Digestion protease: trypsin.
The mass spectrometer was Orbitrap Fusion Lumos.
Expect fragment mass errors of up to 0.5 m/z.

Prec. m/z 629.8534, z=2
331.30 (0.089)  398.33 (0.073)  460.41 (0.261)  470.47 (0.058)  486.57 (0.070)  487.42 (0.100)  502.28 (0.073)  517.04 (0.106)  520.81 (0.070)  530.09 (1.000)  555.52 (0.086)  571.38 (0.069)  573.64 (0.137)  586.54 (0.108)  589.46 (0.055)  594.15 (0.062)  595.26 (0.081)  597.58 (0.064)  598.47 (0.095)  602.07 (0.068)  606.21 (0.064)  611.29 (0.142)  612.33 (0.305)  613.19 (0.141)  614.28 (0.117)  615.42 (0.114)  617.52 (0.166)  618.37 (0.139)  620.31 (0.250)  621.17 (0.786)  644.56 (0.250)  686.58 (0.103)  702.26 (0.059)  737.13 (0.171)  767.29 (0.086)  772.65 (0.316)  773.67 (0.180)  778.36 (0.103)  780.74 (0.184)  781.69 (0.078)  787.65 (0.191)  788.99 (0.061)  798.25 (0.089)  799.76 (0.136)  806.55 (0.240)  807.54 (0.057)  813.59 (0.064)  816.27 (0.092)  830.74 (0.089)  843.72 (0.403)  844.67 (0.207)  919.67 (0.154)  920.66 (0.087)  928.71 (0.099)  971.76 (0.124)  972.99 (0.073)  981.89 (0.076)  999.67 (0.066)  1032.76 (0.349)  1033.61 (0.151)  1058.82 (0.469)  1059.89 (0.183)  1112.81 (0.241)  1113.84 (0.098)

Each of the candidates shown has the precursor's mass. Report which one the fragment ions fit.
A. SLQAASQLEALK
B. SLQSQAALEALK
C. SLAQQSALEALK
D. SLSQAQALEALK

SLSQAQALEALK, listed as D. The number of matched b and y ions is 11 for A, 14 for B, 13 for C and 18 for D.

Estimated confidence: near certain
Fragment matches:
y3: 331.30
b4-H2O: 398.33
y4: 460.41
b5-NH3: 470.47
y9++: 486.57
b5: 487.42
y10++: 530.09
y5-H2O: 555.52
y5: 573.64
y11++: 586.54
b6-H2O: 597.58
b6-NH3: 598.47
precursor-H2O++: 621.17
y6: 644.56
b7: 686.58
y7: 772.65
y7 13C: 773.67
b8: 799.76
y8: 843.72
y8 13C: 844.67
b9: 928.71
y9: 971.76
b10: 999.67
y10: 1058.82
y10 13C: 1059.89
b11: 1112.81
b11 13C: 1113.84